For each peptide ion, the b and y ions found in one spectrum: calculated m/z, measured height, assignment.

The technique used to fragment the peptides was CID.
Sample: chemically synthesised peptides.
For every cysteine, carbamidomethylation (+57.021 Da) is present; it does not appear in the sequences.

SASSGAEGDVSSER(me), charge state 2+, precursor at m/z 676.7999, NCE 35
246.108 3 b3
318.177 4 y2
333.140 1 b4
390.162 4 b5
405.209 14 y3
446.704 1 y8++
461.199 10 b6
482.223 3 y9++
492.241 46 y4
510.733 3 y10++
554.249 27 y11++
590.242 22 b7
591.310 22 y5
597.765 72 y12++
633.284 5 y13++
647.263 4 b8
706.337 15 y6
762.290 11 b9
763.358 100 y7
861.358 17 b10
892.401 71 y8
948.391 8 b11
963.438 22 y9
1020.459 31 y10
1035.422 2 b12
1107.491 13 y11
1164.465 4 b13
1194.523 4 y12

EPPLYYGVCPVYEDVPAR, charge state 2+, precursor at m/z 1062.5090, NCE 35
343.209 14 y3
442.277 11 y4
557.304 6 y5
600.303 6 b5
686.347 17 y6
762.861 3 y13++
763.366 14 b6
820.388 3 b7
844.393 10 y14++
849.410 26 y7
900.935 1 y15++
919.456 18 b8
948.479 3 y8
949.461 24 y16++
997.988 3 y17++
1045.531 78 y9
1079.487 11 b9
1205.562 100 y10
1275.608 4 b11
1304.630 14 y11
1361.652 66 y12
1438.671 2 b12
1524.715 60 y13
1567.714 2 b13
1682.741 3 b14
1687.778 5 y14
1781.809 4 b15
1897.915 2 y16

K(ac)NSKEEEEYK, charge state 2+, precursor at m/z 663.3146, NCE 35
285.156 25 b2
310.176 72 y2
372.188 13 b3
379.688 1 b6++
413.677 2 y6++
439.219 17 y3
444.209 2 b7++
500.283 13 b4
508.730 6 b8++
521.240 4 y8++
568.261 34 y4
578.262 21 y9++
590.262 8 b9++
629.325 30 b5
697.304 11 y5
758.368 20 b6
826.346 34 y6
887.411 31 b7
954.441 28 y7
1016.453 100 b8
1041.474 59 y8
1155.516 8 y9
1179.516 33 b9

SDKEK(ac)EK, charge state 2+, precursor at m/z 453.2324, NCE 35
147.113 7 y1
203.066 8 b2
276.155 4 y2
331.161 6 b3
352.203 100 y5++
380.180 7 b6++
409.716 26 y6++
446.261 18 y3
460.204 3 b4
575.304 44 y4
630.309 12 b5
703.398 23 y5
759.352 9 b6
818.425 6 y6